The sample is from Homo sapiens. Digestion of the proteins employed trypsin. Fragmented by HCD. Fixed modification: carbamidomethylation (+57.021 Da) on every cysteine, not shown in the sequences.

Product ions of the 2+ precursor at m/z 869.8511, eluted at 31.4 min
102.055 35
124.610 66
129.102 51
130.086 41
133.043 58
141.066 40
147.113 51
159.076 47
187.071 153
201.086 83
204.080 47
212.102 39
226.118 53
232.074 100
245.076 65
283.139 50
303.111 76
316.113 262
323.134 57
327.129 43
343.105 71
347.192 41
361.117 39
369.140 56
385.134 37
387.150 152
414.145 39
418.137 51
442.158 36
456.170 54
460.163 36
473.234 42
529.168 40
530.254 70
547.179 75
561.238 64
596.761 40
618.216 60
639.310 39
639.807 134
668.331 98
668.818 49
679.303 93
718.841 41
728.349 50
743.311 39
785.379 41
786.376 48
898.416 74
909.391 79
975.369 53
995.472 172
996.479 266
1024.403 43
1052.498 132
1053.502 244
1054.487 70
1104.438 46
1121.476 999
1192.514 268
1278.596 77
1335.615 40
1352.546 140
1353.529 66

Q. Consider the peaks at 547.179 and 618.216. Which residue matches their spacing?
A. Spacing 71.037 -> alanine (A), residue mass 71.037.

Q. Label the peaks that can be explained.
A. 102.055 imm E, 129.102 y1-H2O, 130.086 y1-NH3, 133.043 imm C(cam), 147.113 y1, 159.076 a2, 187.071 b2, 201.086 internal-EA, 204.080 internal-AC-CO, 232.074 internal-AC, 245.076 internal-DE, 303.111 internal-ACA, 316.113 b3, 343.105 internal-EAC-H2O, 347.192 y3, 361.117 internal-EAC, 369.140 b4-H2O, 387.150 b4, 529.168 b5-H2O, 547.179 b5, 561.238 y10++, 596.761 y11++, 618.216 b6, 679.303 y6, 909.391 y8, 1104.438 y10-NH3, 1121.476 y10, 1192.514 y11, 1352.546 y12

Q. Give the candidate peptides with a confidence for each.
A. ADEACAPDTESNMAEK
How sure: almost certain, 99%
Close rivals: -